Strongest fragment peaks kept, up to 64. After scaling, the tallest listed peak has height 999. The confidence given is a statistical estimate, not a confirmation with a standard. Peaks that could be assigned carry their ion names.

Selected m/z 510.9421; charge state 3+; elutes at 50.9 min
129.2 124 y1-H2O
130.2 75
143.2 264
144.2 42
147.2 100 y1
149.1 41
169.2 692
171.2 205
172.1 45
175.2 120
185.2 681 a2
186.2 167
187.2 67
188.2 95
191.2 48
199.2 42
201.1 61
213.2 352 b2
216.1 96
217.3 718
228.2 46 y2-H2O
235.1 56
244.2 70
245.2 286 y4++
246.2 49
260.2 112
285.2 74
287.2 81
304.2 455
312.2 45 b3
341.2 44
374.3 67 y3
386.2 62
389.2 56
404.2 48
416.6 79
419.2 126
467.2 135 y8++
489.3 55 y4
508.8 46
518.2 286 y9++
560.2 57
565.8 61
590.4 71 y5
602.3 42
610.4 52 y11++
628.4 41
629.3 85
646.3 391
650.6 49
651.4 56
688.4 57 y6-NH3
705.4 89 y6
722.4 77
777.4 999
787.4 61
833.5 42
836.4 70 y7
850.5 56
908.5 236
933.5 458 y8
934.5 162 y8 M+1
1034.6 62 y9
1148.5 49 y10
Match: VLVANTPMDTDKVK [0.99]
PTMs: none | Formula: C66H115N17O22S | Precursor mass error: -5.1 ppm | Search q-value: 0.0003 | Protein: CCT-beta (AB1Y20_021935, A0AB34JHG8) | Location: 238-251 | Taxon: Prymnesium parvum | Measured neutral mass: 1529.804 Da

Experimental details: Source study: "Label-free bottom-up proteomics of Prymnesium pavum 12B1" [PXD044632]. Species of origin: Prymnesium parvum. Lyophilized cells lysed in urea/SDS buffer, sonicated, reduced (DTT), alkylated (IAA), trypsin digested; nanoLC C18 (150 mm) 183-min gradient, Orbitrap Fusion positive mode, data-dependent HCD with ion-trap MS2. Experimental condition: strain: 12B1; material: lyophilized cell pellet; extract: tryptic peptides (urea/SDS lysate). Enzymatic digestion was performed using trypsin. How were the spectra acquired? On Orbitrap Fusion, using HCD. Low-resolution MS/MS; allow 0.5 m/z on fragment masses.